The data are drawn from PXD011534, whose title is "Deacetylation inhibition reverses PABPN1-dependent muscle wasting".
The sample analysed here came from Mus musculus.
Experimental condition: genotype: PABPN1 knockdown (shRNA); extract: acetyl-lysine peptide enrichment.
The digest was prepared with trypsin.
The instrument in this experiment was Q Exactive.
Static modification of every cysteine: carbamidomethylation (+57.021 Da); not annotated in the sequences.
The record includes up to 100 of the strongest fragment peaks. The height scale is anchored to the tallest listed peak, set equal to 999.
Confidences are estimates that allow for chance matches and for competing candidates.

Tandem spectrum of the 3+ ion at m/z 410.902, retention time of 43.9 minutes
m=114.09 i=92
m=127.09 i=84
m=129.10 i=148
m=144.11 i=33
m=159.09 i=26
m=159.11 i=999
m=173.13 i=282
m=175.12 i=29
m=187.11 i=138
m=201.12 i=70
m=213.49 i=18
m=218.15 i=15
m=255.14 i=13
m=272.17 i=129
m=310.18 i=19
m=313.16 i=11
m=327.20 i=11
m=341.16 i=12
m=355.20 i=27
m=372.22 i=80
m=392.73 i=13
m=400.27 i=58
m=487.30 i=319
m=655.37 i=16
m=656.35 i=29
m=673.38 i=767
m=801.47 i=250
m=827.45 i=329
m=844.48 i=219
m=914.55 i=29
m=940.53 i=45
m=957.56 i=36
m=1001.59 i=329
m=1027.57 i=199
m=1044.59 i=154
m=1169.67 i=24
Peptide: SVSLK[Carbamyl]WSKPR
Reliability: good
Chemical formula: C55H91N17O15
Calculated mass: 1229.6881 Da
Share of listed intensity explained: 78%
Cleavages seen: 8 of 9
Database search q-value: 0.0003
Protein match: Titin (Ttn, A2ASS6)
Protein's organism: Mus musculus
Peak assignments: [(175.12, "y1+"), (272.17, "y2+"), (400.27, "y3+"), (487.30, "y4+"), (673.38, "y5+"), (844.48, "y6+"), (957.56, "y7+"), (1044.59, "y8+"), (187.11, "b2+"), (255.14, "y2-NH3+"), (655.37, "y5-H2O+"), (656.35, "y5-NH3+"), (827.45, "y6-NH3+"), (940.53, "y7-NH3+"), (1027.57, "y8-NH3+"), (159.11, "a2+"), (173.13, "internal SL-CO"), (201.12, "internal SL"), (372.22, "internal SLK[Carbamyl]"), (159.09, "immonium W")]